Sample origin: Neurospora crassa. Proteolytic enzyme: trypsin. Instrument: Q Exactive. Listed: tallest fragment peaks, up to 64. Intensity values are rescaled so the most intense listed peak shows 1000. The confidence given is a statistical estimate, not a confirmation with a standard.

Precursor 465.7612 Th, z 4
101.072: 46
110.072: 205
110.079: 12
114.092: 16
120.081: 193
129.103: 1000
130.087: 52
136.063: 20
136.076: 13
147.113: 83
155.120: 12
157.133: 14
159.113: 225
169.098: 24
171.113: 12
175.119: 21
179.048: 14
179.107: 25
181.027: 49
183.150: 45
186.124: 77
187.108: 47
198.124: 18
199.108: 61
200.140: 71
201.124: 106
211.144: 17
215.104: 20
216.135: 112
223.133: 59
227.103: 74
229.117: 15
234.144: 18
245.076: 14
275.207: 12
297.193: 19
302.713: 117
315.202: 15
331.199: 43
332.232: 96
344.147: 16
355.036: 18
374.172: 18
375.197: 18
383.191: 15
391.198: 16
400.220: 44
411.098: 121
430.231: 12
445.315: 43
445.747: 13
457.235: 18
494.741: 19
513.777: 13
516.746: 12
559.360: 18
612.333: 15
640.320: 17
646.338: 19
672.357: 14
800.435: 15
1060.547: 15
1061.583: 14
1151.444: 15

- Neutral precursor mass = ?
  Subtract 1.00728 from the m/z and multiply the result by 4: 1859.016 Da.

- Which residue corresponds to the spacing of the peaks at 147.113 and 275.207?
  For a gap of 128.094, the match is lysine (K), with residue mass 128.095.

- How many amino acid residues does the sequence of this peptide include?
  A total of 16 residues.

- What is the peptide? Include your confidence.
  1) SKVDELKPEFQNIGKK, 99%

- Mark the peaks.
  147.113 → y1 +K
275.207 → y2 +K
332.232 → y3 +G
445.315 → y4 +I
559.360 → y5 +N
216.135 → b2 +SK
315.202 → b3 +V
430.231 → b4 +D
672.357 → b6 +EL
513.777 → b9++ +KPE
129.103 → y1-H2O
130.087 → y1-NH3
198.124 → b2-H2O
199.108 → b2-NH3
297.193 → b3-H2O
344.147 → internal-VDE
374.172 → internal-PEF
101.072 → Imm-Q
120.081 → Imm-F

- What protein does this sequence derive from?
  Small ribosomal subunit protein RACK1 (cpc-2, Q01369), residues 265 to 280.

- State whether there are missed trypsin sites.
  2, located after K2 and K15.

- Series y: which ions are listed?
  y1, y2, y3, y4 and y5.

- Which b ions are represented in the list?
  b2, b3, b4, b6 and b9.